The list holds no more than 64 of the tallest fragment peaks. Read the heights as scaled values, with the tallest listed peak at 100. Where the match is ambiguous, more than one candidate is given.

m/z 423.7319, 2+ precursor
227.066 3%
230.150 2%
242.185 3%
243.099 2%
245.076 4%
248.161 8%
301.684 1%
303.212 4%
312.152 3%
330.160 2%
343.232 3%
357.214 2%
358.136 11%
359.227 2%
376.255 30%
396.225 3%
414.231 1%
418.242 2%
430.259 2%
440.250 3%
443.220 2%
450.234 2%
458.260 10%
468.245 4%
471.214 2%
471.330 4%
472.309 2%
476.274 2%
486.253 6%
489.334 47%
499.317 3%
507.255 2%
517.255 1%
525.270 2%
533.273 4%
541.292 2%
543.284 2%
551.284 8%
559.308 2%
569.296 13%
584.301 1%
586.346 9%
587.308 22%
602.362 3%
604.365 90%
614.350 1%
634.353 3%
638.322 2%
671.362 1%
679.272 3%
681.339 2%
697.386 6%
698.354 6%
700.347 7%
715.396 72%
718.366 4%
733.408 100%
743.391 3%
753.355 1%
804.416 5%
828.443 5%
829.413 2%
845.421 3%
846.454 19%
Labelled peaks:
y2 +TK: 248.161
y3 +K: 376.255
y4 +I: 489.334
y5 +D: 604.365
y6 +E: 733.408
b2 +[+42.0106]-AE: 243.099
b4 +DI: 471.214
b6 +KT: 700.347
y2-H2O: 230.150
y3-NH3: 359.227
y4-H2O: 471.330
y4-NH3: 472.309
y5-H2O: 586.346
y6-H2O: 715.396
precursor: 846.454
int ED-H2O: 227.066
int IK: 242.185
int ED: 245.076
int IKT: 343.232
int DIK: 357.214
int DIKT: 458.260
int EDIK: 486.253
Candidate peptides:
#1 [+42.0106]-AEDIKTK	almost certain, 99%
PTMs: acetylation on the N-terminus
Error: -0.2 ppm
Source protein: Cytochrome c oxidase subunit 6B1 (Cox6b1, P56391)
Organism: Mus musculus
Precursor neutral mass: 845.449 Da
Residues whose order the peaks leave open: none

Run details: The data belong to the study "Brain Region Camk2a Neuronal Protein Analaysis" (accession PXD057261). Sample origin: Mus musculus. Recorded for this sample: extract: BONCAT-labelled protein enrichment (DBCO beads). The proteins underwent trypsin digestion. Data acquired on timsTOF Pro.